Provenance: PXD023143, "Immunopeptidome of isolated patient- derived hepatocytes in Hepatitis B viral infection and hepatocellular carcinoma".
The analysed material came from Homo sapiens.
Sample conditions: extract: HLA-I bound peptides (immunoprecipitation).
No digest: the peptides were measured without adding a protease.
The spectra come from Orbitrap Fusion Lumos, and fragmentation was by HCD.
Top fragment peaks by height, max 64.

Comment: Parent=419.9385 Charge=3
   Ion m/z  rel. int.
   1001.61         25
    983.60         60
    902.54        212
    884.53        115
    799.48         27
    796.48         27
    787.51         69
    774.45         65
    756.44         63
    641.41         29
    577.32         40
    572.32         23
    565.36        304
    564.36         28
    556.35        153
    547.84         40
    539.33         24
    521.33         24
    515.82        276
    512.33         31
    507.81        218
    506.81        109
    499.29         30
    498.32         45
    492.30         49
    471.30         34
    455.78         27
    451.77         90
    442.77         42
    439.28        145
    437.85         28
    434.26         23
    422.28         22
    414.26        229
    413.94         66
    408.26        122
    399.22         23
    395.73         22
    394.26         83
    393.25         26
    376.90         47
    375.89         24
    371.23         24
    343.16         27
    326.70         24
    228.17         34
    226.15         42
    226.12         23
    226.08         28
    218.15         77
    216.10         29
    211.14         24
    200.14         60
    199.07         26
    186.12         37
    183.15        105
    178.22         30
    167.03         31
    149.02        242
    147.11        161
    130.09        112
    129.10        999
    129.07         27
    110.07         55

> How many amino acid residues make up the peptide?
Number of residues: 11.

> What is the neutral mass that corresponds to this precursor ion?
1256.794 Da, calculated as (m/z − 1.00728) × 3.

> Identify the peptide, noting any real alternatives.
KVKDATRKIAK
Assignment confidence: 0.99

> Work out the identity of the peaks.
129.10 y1-H2O; 130.09 y1-NH3; 147.11 y1; 200.14 y2-H2O; 211.14 b2-NH3; 218.15 y2; 228.17 b2; 394.26 y7^2; 413.94 precursor-H2O^3; 414.26 precursor-NH3^3; 442.77 y8-H2O^2; 451.77 y8^2; 455.78 b8-NH3^2; 471.30 b4; 506.81 y9-H2O^2; 515.82 y9^2; 547.84 b10-NH3^2; 556.35 b10^2; 565.36 y10^2; 787.51 y7; 799.48 b7; 884.53 y8-H2O; 902.54 y8

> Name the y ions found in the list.
y1, y2, y7, y8, y9 and y10.

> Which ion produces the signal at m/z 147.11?
For m/z 147.11, the assignment is y1: the last residue (K), charge 1+.

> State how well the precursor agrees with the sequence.
We calculate m/z 419.9382, so the error is +0.6 ppm.

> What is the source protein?
Carbamoyl-phosphate synthase [ammonia], mitochondrial (CPS1, P31327), residues 1222 to 1232.